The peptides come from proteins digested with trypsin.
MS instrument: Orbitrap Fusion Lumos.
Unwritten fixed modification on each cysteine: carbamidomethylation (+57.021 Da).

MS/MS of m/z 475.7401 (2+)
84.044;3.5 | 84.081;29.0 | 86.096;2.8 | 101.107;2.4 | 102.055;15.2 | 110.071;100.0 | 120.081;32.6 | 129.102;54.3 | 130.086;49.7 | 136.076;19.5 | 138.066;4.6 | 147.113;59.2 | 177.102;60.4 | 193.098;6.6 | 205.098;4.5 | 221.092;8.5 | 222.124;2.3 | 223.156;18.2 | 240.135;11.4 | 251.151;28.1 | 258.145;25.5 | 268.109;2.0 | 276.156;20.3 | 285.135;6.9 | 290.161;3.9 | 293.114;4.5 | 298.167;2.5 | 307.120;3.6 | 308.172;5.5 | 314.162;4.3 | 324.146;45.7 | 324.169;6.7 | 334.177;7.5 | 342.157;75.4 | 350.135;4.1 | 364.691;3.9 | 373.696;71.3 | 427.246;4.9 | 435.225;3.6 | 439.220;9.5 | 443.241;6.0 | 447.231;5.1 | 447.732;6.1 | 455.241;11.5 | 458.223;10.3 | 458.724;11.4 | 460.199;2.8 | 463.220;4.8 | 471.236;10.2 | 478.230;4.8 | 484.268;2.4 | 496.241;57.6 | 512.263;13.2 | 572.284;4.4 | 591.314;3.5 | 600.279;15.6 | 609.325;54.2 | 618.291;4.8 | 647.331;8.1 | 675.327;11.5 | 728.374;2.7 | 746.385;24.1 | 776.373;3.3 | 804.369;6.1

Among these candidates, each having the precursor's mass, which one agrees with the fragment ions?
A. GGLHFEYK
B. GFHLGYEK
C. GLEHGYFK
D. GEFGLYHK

B fits best.

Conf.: secure, 99%
Identified fragments: 84.04: immonium E-H2O, 84.08: immonium K-NH3, 86.10: immonium L/I, 101.11: immonium K, 102.06: immonium E, 110.07: immonium H, 120.08: immonium F, 129.10: y1-H2O, 130.09: y1-NH3, 136.08: immonium Y, 147.11: y1, 177.10: a2, 193.10: int. GY-CO, 205.10: b2, 221.09: int. GY, 223.16: int. HL-CO, 251.15: int. HL, 258.15: y2-H2O, 276.16: y2, 285.14: int. FH, 293.11: int. YE, 308.17: int. HLG, 314.16: a3, 324.15: b3-H2O, 334.18: int. LGY, 342.16: b3, 350.14: int. GYE, 364.69: y6-H2O²⁺, 373.70: y6²⁺, 427.25: a4, 439.22: y3, 447.23: y7²⁺, 455.24: b4, 463.22: int. LGYE, 471.24: int. HLGY, 478.23: y4-H2O, 484.27: a5, 496.24: y4, 512.26: b5, 591.31: y5-H2O, 609.33: y5, 647.33: a6, 675.33: b6, 728.37: y6-H2O, 746.39: y6, 776.37: a7, 804.37: b7